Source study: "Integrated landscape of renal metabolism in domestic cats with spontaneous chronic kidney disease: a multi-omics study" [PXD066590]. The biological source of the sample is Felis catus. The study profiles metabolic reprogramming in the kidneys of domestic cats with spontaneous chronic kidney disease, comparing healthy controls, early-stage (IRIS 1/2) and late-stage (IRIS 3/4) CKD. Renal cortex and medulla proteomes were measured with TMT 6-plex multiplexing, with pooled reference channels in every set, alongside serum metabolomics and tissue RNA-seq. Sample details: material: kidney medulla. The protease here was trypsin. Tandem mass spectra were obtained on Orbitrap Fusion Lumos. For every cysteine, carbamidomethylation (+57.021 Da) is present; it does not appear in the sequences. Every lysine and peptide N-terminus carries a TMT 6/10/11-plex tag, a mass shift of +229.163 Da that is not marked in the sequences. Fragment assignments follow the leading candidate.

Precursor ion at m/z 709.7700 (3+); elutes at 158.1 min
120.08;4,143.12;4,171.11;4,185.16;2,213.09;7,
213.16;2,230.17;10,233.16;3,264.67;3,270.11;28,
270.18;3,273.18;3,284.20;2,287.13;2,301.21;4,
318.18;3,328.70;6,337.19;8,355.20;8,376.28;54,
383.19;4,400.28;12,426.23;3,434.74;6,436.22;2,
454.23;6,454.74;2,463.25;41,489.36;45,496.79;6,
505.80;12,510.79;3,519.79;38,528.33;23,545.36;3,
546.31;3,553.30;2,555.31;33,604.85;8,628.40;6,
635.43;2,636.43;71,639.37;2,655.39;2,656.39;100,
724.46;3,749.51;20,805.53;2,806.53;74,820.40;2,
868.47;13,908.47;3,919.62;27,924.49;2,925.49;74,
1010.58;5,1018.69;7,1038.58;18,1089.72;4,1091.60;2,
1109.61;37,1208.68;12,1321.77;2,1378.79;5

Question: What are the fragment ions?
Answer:
m/z 376.28: y1 +K
m/z 489.36: y2 +L
m/z 636.43: y3 +F
m/z 749.51: y4 +I
m/z 806.53: y5 +G
m/z 919.62: y6 +L
m/z 1018.69: y7 +V
m/z 1089.72: y8 +A
m/z 545.36: y8^2
m/z 301.21: b1 +A
m/z 400.28: b2 +V
m/z 528.33: b3 +Q
m/z 656.39: b4 +Q
m/z 868.47: b6 +PD
m/z 925.49: b7 +G
m/z 1038.58: b8 +L
m/z 1109.61: b9 +A
m/z 1208.68: b10 +V
m/z 1321.77: b11 +L
m/z 1378.79: b12 +G
m/z 639.37: b4-17
m/z 908.47: b7-17
m/z 1091.60: b9-18
m/z 628.40: a4
m/z 1010.58: a8
m/z 143.12: GL-28 internal
m/z 171.11: GL internal
m/z 185.16: VL-28 internal
m/z 213.09: PD internal
m/z 213.16: VL internal
m/z 270.11: PDG internal
m/z 270.18: VLG internal
m/z 284.20: LAV internal
m/z 318.18: GIF internal
m/z 383.19: PDGL internal
m/z 454.23: PDGLA internal
m/z 553.30: PDGLAV internal
m/z 120.08: F immonium
m/z 230.17: cleaved tag

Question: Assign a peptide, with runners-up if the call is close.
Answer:
  AVQQPDGLAVLGIFLK [99%]

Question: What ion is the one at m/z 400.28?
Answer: m/z 400.28: b2, the first 2 residues (AV), charge 1+.